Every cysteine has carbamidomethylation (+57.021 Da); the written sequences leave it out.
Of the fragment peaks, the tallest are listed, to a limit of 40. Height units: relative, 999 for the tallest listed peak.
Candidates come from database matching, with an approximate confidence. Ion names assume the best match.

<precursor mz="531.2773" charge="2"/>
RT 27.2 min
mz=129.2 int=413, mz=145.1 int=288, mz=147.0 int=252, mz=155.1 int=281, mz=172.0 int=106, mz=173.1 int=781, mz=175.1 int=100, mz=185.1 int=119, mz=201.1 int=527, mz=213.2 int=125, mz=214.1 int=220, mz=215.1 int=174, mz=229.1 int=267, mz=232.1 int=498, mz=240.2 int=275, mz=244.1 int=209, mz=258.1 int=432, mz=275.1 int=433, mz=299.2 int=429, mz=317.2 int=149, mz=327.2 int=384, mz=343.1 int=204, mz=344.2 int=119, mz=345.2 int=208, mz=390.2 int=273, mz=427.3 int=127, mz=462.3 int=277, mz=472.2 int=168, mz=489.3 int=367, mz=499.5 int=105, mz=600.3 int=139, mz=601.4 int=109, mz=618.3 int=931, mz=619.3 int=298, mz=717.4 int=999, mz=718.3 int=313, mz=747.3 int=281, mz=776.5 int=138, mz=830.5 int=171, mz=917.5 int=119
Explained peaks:
y1+ +K	147.0
y2+ +Q	275.1
y3+ +D	390.2
y4+ +V	489.3
y5+ +E	618.3
y6+ +V	717.4
y7+ +I	830.5
y8+ +S	917.5
b2+ +SG	145.1
b3+ +S	232.1
b4+ +I	345.2
y1-H2O+	129.2
y2-NH3+	258.1
y4-NH3+	472.2
y5-H2O+	600.3
b3-H2O+	214.1
b4-H2O+	327.2
a4+	317.2
y5+ iso1	619.3
y6+ iso1	718.3
First choice: SGSIVEVDQK
Confidence: confident
Could also be: none close
Chemical formula: C44H76N12O18
Monoisotopic mass: 1060.5401 Da
Error: -0.0 ppm
Intensity explained: 60%
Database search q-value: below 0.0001
Source protein: Formyl-CoA:oxalate CoA-transferase (frc, I7G1A9)
Precursor neutral mass: 1060.540 Da
Order not fixed by the main ion series: S1-G2

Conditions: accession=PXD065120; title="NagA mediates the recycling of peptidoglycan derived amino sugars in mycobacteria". Sample: Mycolicibacterium smegmatis. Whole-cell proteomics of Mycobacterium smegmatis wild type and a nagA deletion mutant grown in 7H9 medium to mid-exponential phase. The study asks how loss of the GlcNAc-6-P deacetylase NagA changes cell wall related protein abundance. Sample conditions: material: whole cells; medium: Middlebrook 7H9; time: mid-exponential phase (OD600 0.8); genotype: nagA deletion mutant. Proteins were subjected to digestion with trypsin. MS/MS acquired on Orbitrap Fusion. MS2 resolution: low (0.5 m/z tolerance).